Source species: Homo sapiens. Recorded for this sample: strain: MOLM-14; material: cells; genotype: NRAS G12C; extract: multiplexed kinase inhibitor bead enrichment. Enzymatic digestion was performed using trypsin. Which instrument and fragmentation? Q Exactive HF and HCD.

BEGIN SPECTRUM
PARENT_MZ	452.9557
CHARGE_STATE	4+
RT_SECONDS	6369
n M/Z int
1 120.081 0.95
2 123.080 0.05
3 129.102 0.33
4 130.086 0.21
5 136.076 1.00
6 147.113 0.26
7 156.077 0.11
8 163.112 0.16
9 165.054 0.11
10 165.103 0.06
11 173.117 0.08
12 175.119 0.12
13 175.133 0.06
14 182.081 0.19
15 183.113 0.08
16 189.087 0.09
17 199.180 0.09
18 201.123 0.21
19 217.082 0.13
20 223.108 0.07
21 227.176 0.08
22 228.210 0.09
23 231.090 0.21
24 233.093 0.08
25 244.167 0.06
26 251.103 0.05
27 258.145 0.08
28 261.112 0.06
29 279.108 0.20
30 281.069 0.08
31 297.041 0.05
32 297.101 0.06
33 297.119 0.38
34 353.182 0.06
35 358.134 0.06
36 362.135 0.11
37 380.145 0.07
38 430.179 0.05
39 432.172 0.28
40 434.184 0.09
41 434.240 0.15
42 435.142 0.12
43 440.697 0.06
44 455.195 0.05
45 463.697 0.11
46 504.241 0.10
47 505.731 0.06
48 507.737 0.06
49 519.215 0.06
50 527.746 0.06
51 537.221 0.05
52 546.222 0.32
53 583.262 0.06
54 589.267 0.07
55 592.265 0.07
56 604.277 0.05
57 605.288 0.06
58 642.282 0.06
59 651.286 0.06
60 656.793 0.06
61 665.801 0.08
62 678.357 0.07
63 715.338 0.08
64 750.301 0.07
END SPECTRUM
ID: YSEVFEAINITNNEK, carrying a calcium ion in place of two protons (+37.947 Da) at an undetermined site (probable, 90%)
Observed mass: 1807.794 Da
What each peak is: y1 at 147.113; y4 at 504.241; y5 at 605.288; y10^2 at 592.265; y11^2 at 665.801; y12^2 at 715.338; b2 at 251.103; b3 at 380.145; y1-H2O at 129.102; y1-NH3 at 130.086; y2-H2O at 258.145; y10-H2O^2 at 583.262; y11-H2O^2 at 656.793; b2-H2O at 233.093; b3-H2O at 362.135; a2 at 223.108; int. NNE at 358.134; imm F at 120.081; imm Y at 136.076